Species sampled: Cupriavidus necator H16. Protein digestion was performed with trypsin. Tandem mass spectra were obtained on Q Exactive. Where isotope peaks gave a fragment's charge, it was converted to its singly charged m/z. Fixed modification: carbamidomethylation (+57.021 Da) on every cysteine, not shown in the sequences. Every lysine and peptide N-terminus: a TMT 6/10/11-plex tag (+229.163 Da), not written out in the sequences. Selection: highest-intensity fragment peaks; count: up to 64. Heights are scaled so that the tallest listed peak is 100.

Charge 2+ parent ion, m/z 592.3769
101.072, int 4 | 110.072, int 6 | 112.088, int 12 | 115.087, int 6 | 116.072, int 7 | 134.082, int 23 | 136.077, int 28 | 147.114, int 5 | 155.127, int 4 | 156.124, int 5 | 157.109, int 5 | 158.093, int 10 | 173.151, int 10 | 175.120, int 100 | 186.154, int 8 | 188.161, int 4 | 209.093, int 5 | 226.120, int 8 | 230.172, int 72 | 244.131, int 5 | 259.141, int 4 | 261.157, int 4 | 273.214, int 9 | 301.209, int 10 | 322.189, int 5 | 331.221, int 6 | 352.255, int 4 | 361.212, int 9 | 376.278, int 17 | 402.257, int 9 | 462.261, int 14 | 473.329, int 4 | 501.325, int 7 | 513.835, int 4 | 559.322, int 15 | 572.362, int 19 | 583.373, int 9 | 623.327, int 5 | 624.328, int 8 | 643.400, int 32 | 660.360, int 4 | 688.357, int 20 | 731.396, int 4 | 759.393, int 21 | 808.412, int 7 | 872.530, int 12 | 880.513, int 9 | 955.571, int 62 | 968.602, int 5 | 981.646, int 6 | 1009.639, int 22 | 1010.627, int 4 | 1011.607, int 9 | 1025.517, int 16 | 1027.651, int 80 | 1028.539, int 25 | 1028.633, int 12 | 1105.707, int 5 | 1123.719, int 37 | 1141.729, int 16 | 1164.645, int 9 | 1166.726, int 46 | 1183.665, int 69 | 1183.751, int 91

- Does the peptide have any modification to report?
  No, none.

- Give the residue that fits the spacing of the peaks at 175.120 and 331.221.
  Between the peaks lies a gap of 156.101, matching arginine (R), for which the residue mass is 156.101.

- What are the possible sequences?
  ATVAAPLRR
Estimated probability: 0.99
Other possibilities: none

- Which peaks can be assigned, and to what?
  175.12	y1
331.22	y2
301.21	b1
402.26	b2
501.33	b3
572.36	b4
643.40	b5
1009.64	b8
157.11	y1-H2O
158.09	y1-NH3
273.21	a1
473.33	a3
981.65	a8
583.37	precursor-H2O++
1183.75	precursor
112.09	Imm-R-NH3
230.17	cleaved tag

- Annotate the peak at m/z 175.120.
  m/z 175.120 is y1: the last residue (R), charge 1+.